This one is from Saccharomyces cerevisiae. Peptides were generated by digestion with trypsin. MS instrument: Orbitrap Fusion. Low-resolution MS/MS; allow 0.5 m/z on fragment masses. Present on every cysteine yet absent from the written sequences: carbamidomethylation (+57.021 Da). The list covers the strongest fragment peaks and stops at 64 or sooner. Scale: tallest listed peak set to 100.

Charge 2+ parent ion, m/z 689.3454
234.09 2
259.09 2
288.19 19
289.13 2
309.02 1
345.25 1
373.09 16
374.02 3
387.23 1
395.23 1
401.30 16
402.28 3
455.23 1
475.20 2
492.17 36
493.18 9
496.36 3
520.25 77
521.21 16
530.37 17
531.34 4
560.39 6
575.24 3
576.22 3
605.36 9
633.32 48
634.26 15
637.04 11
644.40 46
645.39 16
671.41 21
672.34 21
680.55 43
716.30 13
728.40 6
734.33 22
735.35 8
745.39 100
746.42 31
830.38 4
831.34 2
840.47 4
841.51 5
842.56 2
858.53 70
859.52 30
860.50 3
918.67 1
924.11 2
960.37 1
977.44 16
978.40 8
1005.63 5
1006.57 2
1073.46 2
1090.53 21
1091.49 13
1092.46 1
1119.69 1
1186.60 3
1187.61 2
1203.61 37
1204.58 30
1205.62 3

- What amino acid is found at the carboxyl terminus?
  Arginine, written R.

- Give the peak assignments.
  288.19,y2 +IR
401.30,y3 +L
530.37,y4 +E
644.40,y5 +N
745.39,y6 +T
858.53,y7 +L
1005.63,y8 +F
560.39,y9²⁺ +N
259.09,b2 +[-17.0265]-QM[+15.9949]
373.09,b3 +N
520.25,b4 +F
633.32,b5 +L
734.33,b6 +T
977.44,b8 +NE
1090.53,b9 +L
1203.61,b10 +I
728.40,y6-NH3
840.47,y7-H2O
841.51,y7-NH3
716.30,b6-H2O
830.38,b7-H2O
960.37,b8-NH3
1073.46,b9-NH3
1186.60,b10-NH3
492.17,a4
680.55,precursor-H2O²⁺
374.02,b3 iso1
402.28,y3 iso1
521.21,b4 iso1
531.34,y4 iso1
634.26,b5 iso1
645.39,y5 iso1
735.35,b6 iso1
746.42,y6 iso1
842.56,y7-NH3 iso1
859.52,y7 iso1
978.40,b8 iso1
1006.57,y8 iso1
1091.49,b9 iso1
1187.61,b10-NH3 iso1
1204.58,b10 iso1

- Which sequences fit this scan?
  [-17.0265]-QM[+15.9949]NFLTNELIR
Confidence in the match: 99%